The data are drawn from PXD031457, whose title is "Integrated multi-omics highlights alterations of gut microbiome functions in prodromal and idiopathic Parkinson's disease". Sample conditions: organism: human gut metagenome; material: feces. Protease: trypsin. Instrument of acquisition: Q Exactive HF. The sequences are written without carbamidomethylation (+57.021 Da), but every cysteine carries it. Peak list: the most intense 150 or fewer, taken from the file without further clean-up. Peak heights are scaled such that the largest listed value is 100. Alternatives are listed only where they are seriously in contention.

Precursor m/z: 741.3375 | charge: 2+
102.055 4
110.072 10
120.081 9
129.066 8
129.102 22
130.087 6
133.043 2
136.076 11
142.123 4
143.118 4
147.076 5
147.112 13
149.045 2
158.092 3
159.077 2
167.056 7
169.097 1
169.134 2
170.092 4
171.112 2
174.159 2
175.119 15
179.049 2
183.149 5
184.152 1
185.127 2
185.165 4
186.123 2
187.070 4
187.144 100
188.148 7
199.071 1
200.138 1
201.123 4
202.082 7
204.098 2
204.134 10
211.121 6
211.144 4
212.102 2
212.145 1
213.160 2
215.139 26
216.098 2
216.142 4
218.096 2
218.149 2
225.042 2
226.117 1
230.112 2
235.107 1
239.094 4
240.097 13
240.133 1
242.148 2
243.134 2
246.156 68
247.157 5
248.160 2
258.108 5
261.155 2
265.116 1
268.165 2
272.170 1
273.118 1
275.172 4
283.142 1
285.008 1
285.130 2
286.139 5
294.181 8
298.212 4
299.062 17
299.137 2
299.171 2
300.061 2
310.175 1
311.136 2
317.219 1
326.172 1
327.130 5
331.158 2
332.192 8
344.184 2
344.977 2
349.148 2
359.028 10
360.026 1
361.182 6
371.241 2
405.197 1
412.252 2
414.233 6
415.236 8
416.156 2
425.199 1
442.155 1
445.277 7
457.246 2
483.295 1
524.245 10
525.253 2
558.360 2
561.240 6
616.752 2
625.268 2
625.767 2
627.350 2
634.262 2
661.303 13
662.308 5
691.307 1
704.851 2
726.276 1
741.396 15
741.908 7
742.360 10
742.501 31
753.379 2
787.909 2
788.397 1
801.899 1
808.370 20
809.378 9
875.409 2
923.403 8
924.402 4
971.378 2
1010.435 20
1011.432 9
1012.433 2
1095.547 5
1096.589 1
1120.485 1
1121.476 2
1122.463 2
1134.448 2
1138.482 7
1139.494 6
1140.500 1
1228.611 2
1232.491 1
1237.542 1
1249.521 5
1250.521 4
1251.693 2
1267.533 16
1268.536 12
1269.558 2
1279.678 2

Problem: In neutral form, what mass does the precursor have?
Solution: In daltons, 1480.660, from (m/z − 1.00728) × 2.

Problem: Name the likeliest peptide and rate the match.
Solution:
  TIEQSDFHYDAR (prob. 0.99)

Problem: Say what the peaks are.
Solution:
  102.06 Imm-E
  110.07 Imm-H
  120.08 Imm-F
  136.08 Imm-Y
  158.09 y1-NH3
  159.08 int(DA-CO)
  175.12 y1
  187.07 int(DA)
  187.14 a2
  188.15 a2 iso1
  215.14 b2
  216.10 int(QS)
  216.14 b2 iso1
  230.11 int(EQ-CO)
  240.10 int(EQ-H2O)
  243.13 int(IE)
  246.16 y2
  247.16 y2 iso1
  248.16 y2 iso2
  258.11 int(EQ)
  326.17 b3-H2O
  344.18 b3
  361.18 y3
  416.16 int(HYD)
  524.25 y4
  525.25 y4 iso1
  561.24 b9 2+
  625.27 y10-H2O 2+
  625.77 y10-NH3 2+
  634.26 y10 2+
  661.30 y5
  662.31 y5 iso1
  808.37 y6
  809.38 y6 iso1
  923.40 y7
  924.40 y7 iso1
  1010.44 y8
  1011.43 y8 iso1
  1012.43 y8 iso2
  1120.49 y9-H2O
  1121.48 b9
  1138.48 y9
  1139.49 y9 iso1
  1140.50 y9 iso2
  1249.52 y10-H2O
  1250.52 y10-H2O iso1
  1267.53 y10
  1268.54 y10 iso1

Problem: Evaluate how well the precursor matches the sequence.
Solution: The calculated value is m/z 741.3364, and the resulting error is +1.5 ppm.

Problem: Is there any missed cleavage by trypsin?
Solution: Count: 0.

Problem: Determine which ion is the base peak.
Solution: The m/z 187.144 peak is a2, meaning the first 2 residues (TI), charge 1+, minus CO.